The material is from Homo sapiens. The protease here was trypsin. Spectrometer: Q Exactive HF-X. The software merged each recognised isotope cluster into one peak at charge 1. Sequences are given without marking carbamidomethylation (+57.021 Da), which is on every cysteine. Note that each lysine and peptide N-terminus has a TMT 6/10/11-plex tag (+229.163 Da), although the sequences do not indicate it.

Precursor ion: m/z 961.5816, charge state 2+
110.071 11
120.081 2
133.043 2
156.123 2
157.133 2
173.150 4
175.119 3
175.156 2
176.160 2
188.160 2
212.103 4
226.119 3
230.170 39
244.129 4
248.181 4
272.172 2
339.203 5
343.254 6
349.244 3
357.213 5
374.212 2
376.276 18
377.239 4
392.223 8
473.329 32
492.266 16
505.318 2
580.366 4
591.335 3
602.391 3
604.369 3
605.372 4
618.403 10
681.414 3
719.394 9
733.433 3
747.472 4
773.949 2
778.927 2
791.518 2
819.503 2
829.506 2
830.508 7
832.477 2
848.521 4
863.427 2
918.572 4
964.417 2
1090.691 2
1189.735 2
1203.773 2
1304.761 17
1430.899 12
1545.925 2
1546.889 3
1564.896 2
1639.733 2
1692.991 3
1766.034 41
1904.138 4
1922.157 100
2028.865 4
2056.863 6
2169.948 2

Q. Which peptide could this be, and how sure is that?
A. FDVQLKDLEK
Confidence in the match: 99%

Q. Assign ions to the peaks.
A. y1 at 376.276 | y2 at 505.318 | y3 at 618.403 | y4 at 733.433 | y5 at 1090.691 | y6 at 1203.773 | y6^2+ at 602.391 | y8 at 1430.899 | y9 at 1545.925 | b1 at 377.239 | b2 at 492.266 | b3 at 591.335 | b4 at 719.394 | b5 at 832.477 | b6 at 1189.735 | b7 at 1304.761 | b9 at 1546.889 | b9^2+ at 773.949 | a1 at 349.244 | parent at 1922.157 | imm. F at 120.081 | intact tag at 230.170